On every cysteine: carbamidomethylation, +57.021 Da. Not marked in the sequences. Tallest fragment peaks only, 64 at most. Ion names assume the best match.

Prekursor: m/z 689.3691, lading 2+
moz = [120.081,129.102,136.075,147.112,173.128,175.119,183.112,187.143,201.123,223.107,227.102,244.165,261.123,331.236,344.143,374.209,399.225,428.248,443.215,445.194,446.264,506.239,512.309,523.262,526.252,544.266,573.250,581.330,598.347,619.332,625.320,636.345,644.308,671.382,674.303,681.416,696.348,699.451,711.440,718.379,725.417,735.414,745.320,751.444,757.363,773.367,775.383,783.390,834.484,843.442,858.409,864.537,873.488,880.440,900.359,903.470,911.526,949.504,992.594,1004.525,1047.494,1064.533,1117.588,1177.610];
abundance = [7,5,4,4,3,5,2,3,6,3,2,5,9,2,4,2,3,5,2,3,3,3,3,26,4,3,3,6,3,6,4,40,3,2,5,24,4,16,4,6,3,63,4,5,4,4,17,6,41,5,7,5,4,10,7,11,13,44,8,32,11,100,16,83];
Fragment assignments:
175.119	y1+ +R
523.262	y4+ +GQY
636.345	y5+ +L
735.414	y6+ +V
834.484	y7+ +V
949.504	y8+ +D
1064.533	y9+ +D
1177.610	y10+ +L
201.123	b2+ +VT
506.239	y4-NH3+
183.112	b2-H2O+
526.252	b5-H2O+
625.320	b6-H2O+
173.128	a2+
344.143	int(LDD)
443.215	int(LDDV)
445.194	int(TLDD)
136.075	Imm-Y
Candidate peptides:
1. VTLDDVVLGQYR (99%)
Mods: none
Chemical formula: C61H100N16O20
Calculated mass: 1376.7300 Da
Share of listed intensity explained: 58%
Bond coverage: 8 of 11
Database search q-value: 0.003
Protein: Glucose-6-phosphate 1-dehydrogenase (PPAR00522_LOCUS2316, A0A7S0UPM6)
Location: 372-383
Measured neutral mass: 1376.724 Da
Order taken from the database: V1-T2, G9-Y11

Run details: The material is from Polytomella sp. SAG 198.80. Enzyme: trypsin. Instrument | Q Exactive HF.